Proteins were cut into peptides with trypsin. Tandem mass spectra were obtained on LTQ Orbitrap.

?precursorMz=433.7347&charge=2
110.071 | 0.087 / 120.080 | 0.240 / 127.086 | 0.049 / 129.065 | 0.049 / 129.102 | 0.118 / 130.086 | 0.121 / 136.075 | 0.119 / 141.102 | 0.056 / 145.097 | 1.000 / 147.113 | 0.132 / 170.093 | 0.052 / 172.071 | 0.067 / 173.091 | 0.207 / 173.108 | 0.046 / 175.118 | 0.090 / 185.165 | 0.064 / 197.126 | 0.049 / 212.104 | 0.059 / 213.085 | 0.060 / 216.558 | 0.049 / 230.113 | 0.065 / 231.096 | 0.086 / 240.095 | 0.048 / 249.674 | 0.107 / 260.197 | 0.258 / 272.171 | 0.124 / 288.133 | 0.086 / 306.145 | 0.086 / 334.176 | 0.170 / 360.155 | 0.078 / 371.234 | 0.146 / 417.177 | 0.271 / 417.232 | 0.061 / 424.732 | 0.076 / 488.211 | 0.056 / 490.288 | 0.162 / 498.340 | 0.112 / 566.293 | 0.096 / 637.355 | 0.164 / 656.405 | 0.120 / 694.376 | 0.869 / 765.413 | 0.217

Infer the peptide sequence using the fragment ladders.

The 2+ precursor ion, m/z 433.7347, has neutral mass 865.455 Da.

Reading the y ions from the C-terminus, with water plus a proton (19.018) as the start:
y1 147.113: +128.095 = K
y2 260.197: +113.084 = L/I
y4 490.288: +230.091 = a gap, perhaps E + T, or M + V
y5 637.355: +147.067 = F
y6 694.376: +57.021 = G
y7 765.413: +71.037 = A
Last y ion to whole peptide (MH+): 101.05 = T

b series, N-terminal end first, starting from the mass of a proton (1.007):
b2 173.091: +172.084 = a gap, perhaps A + T
b3 230.113: +57.022 = G

Putting the steps together: TAGF<230.091>LK. This is not a full sequence. Mass does not tell L from I, so L stands for either.

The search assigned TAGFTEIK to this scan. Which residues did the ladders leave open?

230.091 = TE (calculated 230.090)
Calculated mass 865.455 Da; observed 865.455 Da.

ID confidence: 0.99
Peak labels: 147.11 = y1, 260.20 = y2, 490.29 = y4, 637.36 = y5, 694.38 = y6, 765.41 = y7, 173.09 = b2, 230.11 = b3, 129.10 = y1-H2O, 130.09 = y1-NH3, 212.10 = b3-H2O, 145.10 = a2, 424.73 = parent-H2O^2+, 129.07 = AG internal, 213.09 = TE-H2O internal, 231.10 = TE internal, 288.13 = GFT-H2O internal, 306.15 = GFT internal, 120.08 = imm(F)